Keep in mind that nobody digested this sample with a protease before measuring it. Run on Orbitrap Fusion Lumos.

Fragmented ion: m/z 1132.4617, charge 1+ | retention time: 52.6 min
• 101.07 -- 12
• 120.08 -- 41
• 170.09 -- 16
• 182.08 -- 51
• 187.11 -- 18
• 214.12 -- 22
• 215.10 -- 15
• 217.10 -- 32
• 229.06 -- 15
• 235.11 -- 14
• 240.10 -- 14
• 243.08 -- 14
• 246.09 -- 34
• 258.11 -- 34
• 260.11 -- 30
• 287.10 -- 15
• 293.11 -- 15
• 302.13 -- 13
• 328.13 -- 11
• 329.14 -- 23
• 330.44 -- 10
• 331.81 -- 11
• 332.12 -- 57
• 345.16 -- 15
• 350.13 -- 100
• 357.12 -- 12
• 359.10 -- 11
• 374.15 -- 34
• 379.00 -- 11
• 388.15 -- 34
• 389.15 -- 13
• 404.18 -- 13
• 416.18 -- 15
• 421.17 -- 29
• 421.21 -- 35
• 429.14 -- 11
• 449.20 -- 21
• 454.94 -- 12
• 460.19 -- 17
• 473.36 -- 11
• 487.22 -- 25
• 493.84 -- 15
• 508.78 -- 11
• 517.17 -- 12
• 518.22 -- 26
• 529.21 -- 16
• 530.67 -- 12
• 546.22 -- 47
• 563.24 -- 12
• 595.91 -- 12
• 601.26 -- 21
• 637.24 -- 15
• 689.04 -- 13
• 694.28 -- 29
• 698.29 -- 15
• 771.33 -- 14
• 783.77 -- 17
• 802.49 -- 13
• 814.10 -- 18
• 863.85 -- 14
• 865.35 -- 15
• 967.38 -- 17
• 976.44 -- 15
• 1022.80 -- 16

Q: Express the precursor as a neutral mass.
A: 1131.454 Da, where the mass equals 1 times (m/z − 1.00728).

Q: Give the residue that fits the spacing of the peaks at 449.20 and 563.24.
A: The spacing comes out at 114.04. That corresponds to asparagine (N), residue mass 114.04.

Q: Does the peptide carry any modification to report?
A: No, there is none to report.

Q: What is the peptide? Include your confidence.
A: FSDVNMQEY
Certainty: confident, 99%

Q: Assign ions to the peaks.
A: 101.07 = immonium Q, 120.08 = immonium F, 182.08 = y1, 235.11 = b2, 293.11 = y2-H2O, 302.13 = int(SDV), 329.14 = int(DVN), 345.16 = int(VNM), 350.13 = b3, 374.15 = int(NMQ), 389.15 = int(MQE), 416.18 = int(SDVN), 421.17 = y3-H2O, 421.21 = a4, 449.20 = b4, 460.19 = int(DVNM), 546.22 = b5-NH3, 563.24 = b5, 694.28 = b6, 967.38 = y8-H2O